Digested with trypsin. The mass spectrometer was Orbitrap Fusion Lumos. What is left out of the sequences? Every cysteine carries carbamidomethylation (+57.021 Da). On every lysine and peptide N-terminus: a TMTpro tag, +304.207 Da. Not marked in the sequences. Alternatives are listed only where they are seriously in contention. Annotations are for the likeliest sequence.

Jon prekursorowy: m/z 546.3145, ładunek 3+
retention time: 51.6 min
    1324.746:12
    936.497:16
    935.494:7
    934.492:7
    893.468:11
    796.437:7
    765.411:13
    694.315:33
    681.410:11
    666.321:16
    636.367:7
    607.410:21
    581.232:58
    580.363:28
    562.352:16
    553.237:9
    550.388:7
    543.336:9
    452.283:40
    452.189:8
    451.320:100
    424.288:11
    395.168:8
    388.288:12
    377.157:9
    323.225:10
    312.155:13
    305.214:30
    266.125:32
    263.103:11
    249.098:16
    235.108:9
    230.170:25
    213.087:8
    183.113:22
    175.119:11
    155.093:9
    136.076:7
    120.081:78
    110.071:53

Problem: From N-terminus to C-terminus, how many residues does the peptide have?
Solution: Residues: 9.

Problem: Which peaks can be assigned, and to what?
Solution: 451.320 (y1+) | 120.081 (immonium F) | 110.071 (immonium H) | 452.283 (b1+) | 266.125 (internal-QH) | 305.214 (intact tag) | 607.410 (y3+) | 765.411 (b4+) | 424.288 (a1+) | 893.468 (b5+) | 377.157 (internal-EQH-H2O) | 395.168 (internal-EQH) | 452.189 (internal-EQHG) | 636.367 (b3+) | 550.388 (y2+)

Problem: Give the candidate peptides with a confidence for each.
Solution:
* FPSEQHGVK [99%]

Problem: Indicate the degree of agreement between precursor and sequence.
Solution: Against the calculated m/z of 546.3149, the error is -0.8 ppm.

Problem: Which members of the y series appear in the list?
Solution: y1, y2 and y3.